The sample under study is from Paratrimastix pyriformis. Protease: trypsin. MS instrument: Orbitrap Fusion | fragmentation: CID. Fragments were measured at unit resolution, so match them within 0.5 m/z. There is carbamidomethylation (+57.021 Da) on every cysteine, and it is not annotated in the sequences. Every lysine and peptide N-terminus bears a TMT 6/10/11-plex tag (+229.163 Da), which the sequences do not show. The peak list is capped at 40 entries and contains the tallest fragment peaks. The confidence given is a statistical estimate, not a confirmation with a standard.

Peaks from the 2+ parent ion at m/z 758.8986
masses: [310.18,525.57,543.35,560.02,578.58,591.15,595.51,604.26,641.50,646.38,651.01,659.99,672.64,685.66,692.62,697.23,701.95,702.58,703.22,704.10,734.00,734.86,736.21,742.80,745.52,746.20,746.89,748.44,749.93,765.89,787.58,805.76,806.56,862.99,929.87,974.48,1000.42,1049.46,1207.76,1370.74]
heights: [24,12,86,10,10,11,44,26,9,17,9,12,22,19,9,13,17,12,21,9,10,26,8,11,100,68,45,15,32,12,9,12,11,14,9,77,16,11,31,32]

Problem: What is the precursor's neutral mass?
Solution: The m/z less the proton mass (1.00728), all multiplied by 2, is 1515.783 Da.

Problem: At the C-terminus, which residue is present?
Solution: Glutamine, symbol Q.

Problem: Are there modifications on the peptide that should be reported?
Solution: No reportable modification.

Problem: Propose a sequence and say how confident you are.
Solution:
* TLVPFFDSAYQ - 99%

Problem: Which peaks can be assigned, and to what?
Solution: y2 +YQ (310.18), y8 (974.48), b3 +TLV (543.35), b5 +PF (787.58), b9 (1207.76), b10 +Y (1370.74), precursor-H2O++ (749.93)

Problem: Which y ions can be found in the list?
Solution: y2 and y8.